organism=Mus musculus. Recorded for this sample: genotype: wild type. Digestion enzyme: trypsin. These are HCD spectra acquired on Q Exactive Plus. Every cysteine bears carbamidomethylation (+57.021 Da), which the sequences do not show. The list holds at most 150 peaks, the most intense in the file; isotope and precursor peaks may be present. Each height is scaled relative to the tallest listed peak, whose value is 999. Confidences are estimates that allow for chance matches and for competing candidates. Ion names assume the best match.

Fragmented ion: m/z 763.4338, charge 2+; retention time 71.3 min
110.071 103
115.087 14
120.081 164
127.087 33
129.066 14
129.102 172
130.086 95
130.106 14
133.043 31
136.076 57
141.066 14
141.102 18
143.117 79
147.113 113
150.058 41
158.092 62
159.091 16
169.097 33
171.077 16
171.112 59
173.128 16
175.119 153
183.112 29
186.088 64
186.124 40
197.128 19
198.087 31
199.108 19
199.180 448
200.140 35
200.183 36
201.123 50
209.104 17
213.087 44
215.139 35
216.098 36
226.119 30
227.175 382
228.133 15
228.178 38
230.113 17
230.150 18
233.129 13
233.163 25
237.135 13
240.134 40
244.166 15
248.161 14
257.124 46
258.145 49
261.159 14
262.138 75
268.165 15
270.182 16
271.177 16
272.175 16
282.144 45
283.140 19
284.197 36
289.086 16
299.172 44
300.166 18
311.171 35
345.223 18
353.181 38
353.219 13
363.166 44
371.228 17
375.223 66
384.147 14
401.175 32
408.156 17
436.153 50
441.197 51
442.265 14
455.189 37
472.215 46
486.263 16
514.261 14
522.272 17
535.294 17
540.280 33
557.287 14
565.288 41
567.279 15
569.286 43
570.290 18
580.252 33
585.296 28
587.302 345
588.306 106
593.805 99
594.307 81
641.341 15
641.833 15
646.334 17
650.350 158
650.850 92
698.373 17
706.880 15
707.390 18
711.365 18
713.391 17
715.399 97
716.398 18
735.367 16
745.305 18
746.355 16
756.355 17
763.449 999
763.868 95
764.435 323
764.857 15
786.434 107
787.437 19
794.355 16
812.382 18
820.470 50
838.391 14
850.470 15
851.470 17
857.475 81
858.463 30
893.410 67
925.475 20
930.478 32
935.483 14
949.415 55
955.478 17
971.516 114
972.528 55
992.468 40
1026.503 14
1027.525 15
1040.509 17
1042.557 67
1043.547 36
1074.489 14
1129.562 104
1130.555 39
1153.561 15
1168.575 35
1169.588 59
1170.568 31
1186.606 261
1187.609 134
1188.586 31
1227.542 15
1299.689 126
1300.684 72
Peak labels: y1 +K at 147.113; y2 +D at 262.138; y3 +L at 375.223; y5 +PD at 587.302; y6 +K at 715.399; y7 +A at 786.434; y8 +A at 857.475; y9 +N at 971.516; y9 2+ at 486.263; y10 +A at 1042.557; y12 +GS at 1186.606; y12 2+ at 593.805; y13 +I at 1299.689; y13 2+ at 650.350; b2 +LL at 227.175; y1-H2O at 129.102; y1-NH3 at 130.086; y5-H2O at 569.286; y6-NH3 at 698.373; y12-NH3 at 1169.588; y12-NH3 2+ at 585.296; y13-H2O 2+ at 641.341; y13-NH3 2+ at 641.833; a2 at 199.180; internal IG-CO at 143.117; internal AN-CO at 158.092; internal IG at 171.112; internal AN at 186.088; internal GSA-H2O at 198.087; internal AK at 200.140; internal PD at 213.087; internal GSA at 216.098; internal IGS-H2O at 240.134; internal ANA at 257.124; internal IGS at 258.145; internal AAK at 271.177; internal LIG at 284.197; internal LIGS at 371.228; internal PDLD at 441.197; y1-H2O isotope at 130.106; a2 isotope at 200.183; b2 isotope at 228.178; y5-H2O isotope at 570.290; y5 isotope at 588.306; y12 2+ isotope at 594.307; y13 2+ isotope at 650.850; y6 isotope at 716.398; y7 isotope at 787.437; y9 isotope at 972.528; y12 isotope at 1187.609; y13 isotope at 1300.684
Peptide candidates:
- LLIGSANAAKPDLDK | 0.99
Formula: C67H116N18O22; Theoretical neutral mass: 1524.8512 Da; Error: +1.2 ppm; Share of listed intensity explained: 51%; Cleavages seen: 11 of 14; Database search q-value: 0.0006; Peptide ends: one end was not made by the enzyme